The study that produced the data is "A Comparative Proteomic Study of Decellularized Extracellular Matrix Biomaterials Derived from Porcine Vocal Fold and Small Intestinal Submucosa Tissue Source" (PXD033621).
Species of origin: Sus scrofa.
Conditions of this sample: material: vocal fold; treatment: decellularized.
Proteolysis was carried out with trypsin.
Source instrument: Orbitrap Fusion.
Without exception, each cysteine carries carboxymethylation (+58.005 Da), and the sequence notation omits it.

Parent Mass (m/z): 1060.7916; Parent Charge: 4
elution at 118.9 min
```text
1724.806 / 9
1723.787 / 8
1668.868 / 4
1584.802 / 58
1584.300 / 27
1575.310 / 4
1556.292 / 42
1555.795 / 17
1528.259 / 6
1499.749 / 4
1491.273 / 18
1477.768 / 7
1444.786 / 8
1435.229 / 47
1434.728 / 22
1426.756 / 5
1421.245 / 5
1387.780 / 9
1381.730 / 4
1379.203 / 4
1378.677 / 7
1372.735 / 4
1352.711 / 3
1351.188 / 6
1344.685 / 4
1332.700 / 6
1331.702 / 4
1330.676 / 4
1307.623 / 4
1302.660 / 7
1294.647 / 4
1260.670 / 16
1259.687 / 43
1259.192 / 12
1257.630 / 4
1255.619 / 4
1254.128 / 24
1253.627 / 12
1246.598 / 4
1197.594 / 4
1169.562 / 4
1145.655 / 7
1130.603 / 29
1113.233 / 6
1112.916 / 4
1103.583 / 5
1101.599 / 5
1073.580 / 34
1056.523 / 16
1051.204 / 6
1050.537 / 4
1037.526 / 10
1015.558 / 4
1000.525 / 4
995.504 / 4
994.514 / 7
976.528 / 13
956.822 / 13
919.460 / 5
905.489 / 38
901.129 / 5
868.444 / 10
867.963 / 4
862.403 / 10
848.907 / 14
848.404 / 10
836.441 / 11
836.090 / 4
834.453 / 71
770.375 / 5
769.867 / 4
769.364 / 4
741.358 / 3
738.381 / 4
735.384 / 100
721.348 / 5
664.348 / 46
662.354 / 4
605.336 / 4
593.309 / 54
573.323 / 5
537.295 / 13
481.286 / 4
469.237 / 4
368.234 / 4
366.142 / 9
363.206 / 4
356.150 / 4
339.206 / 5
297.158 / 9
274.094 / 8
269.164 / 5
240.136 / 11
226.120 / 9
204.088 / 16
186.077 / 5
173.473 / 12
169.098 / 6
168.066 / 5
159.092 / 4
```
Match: LPEEWSQWLSHSGWPGYVRPLPPPAIEGPAAVAAPAYSR
Confidence: 90%
PTMs: none
Molecular formula: C199H287N51O53
Theoretical neutral mass: 4239.1330 Da
Precursor error: +1.0 ppm
Cleavages seen: 16 of 38
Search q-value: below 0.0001
Observed mass: 4239.137 Da
Residues whose order the peaks leave open: L1-E4, W5-L9, S10-G13, P15-L21, P23-A25, P35-R39
Labelled peaks: {"imm(W)": 159.092, "int. PA": 169.098, "int. GPA": 226.120, "int. PAA": 240.136, "y5^2": 297.158, "int. PAAV": 339.206, "int. PEE": 356.150, "int. PPPA": 363.206, "b4": 469.237, "y11^2": 537.295, "y5": 593.309, "int. PPPAIE": 605.336, "y6": 664.348, "y7": 735.384, "b13^2": 769.364, "b13^2 iso1": 769.867, "b13^2 iso2": 770.375, "y8": 834.453, "b21^3": 836.090, "b14^2": 862.403, "y18^2": 867.963, "b22^3": 868.444, "y9": 905.489, "b25^3": 956.822, "y10": 976.528, "b26^3": 994.514, "b27^3": 1037.526, "y11": 1073.580, "y12": 1130.603, "b9": 1169.562, "b21^2": 1253.627, "b21^2 iso1": 1254.128, "y25^2": 1259.192, "y14": 1372.735, "y15-NH3": 1426.756, "b25^2": 1434.728, "b25^2 iso1": 1435.229, "b26^2": 1491.273, "b27^2": 1555.795, "b27^2 iso1": 1556.292, "b28-H2O^2": 1575.310, "b28^2": 1584.300, "b28^2 iso1": 1584.802, "b14": 1723.787}